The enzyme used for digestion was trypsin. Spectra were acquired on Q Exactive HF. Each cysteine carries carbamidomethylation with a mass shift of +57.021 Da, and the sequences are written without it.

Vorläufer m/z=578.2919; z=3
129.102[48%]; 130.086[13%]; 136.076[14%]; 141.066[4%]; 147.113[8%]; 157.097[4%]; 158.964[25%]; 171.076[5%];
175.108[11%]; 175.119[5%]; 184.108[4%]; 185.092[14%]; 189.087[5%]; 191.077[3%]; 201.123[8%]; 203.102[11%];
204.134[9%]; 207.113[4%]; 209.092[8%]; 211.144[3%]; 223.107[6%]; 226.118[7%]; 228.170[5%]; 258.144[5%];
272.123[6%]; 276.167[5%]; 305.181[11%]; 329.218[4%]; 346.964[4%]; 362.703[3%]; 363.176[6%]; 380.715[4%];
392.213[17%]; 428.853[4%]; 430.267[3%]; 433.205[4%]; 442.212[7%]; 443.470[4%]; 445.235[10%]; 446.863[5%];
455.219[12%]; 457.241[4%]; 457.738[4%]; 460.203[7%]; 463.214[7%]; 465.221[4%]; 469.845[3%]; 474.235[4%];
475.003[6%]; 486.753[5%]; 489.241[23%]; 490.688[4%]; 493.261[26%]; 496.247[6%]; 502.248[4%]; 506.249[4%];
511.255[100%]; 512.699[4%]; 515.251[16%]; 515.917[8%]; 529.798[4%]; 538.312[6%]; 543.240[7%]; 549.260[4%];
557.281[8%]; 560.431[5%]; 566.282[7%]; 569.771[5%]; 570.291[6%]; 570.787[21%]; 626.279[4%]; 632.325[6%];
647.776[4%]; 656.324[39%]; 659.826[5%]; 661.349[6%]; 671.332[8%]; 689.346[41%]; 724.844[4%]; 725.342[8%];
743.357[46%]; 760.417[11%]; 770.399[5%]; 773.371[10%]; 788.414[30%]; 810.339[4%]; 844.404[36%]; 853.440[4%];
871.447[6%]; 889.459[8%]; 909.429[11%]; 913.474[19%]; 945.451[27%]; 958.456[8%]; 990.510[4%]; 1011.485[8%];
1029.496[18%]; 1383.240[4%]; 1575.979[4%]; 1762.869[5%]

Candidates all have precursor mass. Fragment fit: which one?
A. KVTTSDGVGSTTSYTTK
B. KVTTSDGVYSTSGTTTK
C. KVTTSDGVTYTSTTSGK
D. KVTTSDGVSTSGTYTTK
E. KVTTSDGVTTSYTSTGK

The answer is E, KVTTSDGVTTSYTSTGK.

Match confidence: 99%
Identified fragments: 147.11 [y1]; 204.13 [y2]; 305.18 [y3]; 392.21 [y4]; 493.26 [y5]; 656.32 [y6]; 743.36 [y7]; 844.40 [y8]; 945.45 [y9]; 228.17 [b2]; 329.22 [b3]; 430.27 [b4]; 632.33 [b6]; 689.35 [b7]; 788.41 [b8]; 889.46 [b9]; 445.24 [b9^2]; 990.51 [b10]; 671.33 [b13^2]; 129.10 [y1-18]; 130.09 [y1-17]; 725.34 [y7-18]; 363.18 [y7-18^2]; 211.14 [b2-17]; 770.40 [b8-18]; 871.45 [b9-18]; 486.75 [b10-18^2]; 661.35 [a7]; 760.42 [a8]; 258.14 [int GVT]; 272.12 [int DGV]; 136.08 [imm. Y]